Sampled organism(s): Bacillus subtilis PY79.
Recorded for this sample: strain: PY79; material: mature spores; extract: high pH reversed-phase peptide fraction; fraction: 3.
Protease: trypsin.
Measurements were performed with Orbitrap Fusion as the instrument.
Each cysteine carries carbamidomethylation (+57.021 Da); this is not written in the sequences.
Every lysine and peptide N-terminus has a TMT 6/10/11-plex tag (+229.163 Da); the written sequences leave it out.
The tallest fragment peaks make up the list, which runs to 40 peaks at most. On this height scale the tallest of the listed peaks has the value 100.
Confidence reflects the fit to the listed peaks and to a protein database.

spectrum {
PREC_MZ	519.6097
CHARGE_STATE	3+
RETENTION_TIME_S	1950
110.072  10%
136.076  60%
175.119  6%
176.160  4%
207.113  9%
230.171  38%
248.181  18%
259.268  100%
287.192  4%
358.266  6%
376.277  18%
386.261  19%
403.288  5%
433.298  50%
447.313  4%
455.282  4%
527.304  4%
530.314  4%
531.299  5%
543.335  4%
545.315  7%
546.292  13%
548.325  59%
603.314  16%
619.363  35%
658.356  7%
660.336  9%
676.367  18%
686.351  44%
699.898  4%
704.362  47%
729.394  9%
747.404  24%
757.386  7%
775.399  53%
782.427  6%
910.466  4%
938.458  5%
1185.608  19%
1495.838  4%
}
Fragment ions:
y1: 376.277
y2: 433.298
y3: 548.325
y4: 619.363
y5: 782.427
b1: 287.192
b2: 386.261
b3: 546.292
b4: 603.314
b5: 704.362
b6: 775.399
b7: 938.458
y3-18: 530.314
y3-17: 531.299
b5-18: 686.351
b6-18: 757.386
a2: 358.266
a5: 676.367
a6: 747.404
a7: 910.466
Y immonium: 136.076
whole tag: 230.171
Possible identities:
1. GVCGTAYAN(deam)GK	99%
Formula: C61[13C]8H111N15[15N]2O21S | Precursor error: +0.2 ppm | Intensity explained: 70% | Cleavages seen: 10 of 10 | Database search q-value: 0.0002 | Species: Bacillus subtilis | Order taken from the database: none